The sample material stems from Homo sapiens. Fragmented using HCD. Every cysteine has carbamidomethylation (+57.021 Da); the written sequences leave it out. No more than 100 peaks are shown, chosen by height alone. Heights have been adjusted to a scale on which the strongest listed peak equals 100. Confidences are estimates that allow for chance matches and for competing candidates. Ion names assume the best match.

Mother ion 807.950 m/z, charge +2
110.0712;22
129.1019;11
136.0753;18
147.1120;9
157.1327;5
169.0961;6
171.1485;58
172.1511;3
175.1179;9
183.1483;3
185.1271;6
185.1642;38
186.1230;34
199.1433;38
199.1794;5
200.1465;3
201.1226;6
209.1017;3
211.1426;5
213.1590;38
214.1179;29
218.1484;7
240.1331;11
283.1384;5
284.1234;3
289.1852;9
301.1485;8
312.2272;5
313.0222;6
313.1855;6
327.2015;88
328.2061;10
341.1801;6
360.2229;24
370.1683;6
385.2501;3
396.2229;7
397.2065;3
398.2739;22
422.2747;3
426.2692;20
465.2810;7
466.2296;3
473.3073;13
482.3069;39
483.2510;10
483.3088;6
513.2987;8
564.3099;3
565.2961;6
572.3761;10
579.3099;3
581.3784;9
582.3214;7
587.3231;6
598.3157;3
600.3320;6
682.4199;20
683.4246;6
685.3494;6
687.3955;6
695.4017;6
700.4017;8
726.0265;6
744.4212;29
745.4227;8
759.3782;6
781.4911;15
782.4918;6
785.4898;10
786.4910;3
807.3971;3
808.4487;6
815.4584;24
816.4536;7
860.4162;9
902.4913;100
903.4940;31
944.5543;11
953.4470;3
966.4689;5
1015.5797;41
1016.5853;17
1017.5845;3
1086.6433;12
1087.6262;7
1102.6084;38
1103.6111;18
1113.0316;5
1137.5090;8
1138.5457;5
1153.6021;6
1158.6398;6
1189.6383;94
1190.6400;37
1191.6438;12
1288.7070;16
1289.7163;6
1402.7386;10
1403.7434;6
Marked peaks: y1 +K at 147.11, y2 +A at 218.15, y3 +A at 289.19, y4 +A at 360.22, y5 +I at 473.31, y6 +V at 572.38, y7 +D at 687.40, y8 +G at 744.42, y9 +A at 815.46, y10 +S at 902.49, y11 +I at 1015.58, y12 +S at 1102.61, y13 +S at 1189.64, y14 +V at 1288.71, y15 +N at 1402.74, b2 +LV at 213.16, b3 +N at 327.20, b4 +V at 426.27, b5 +S at 513.30, b6 +S at 600.33, y1-H2O at 129.10, y2-NH3 at 201.12, b6-H2O at 582.32, b7-H2O at 695.40, a2 at 185.16, a4 at 398.27, IA-CO internal at 157.13, IA internal at 185.13, VN-CO internal at 186.12, VN internal at 214.12, NVS-H2O internal at 283.14, NVS internal at 301.15, VNV internal at 313.19, b3 M+1 at 328.21, y8 M+1 at 745.42, y10 M+1 at 903.49, y11 M+1 at 1016.59, y11 M+2 at 1017.58, y12 M+1 at 1103.61, y13 M+1 at 1190.64, y13 M+2 at 1191.64, y14 M+1 at 1289.72, y15 M+1 at 1403.74
Potential peptides:
- LVNVSSISAGDVIAAAK	0.90
Theoretical neutral mass: 1613.8988 Da | Intensity explained: 65% | Protein: Dihydropyrimidinase-related protein 5 (DPYSL5, Q9BPU6) | Residues: 245-261 | Taxon: Homo sapiens | Order not fixed by the main ion series: L1-V2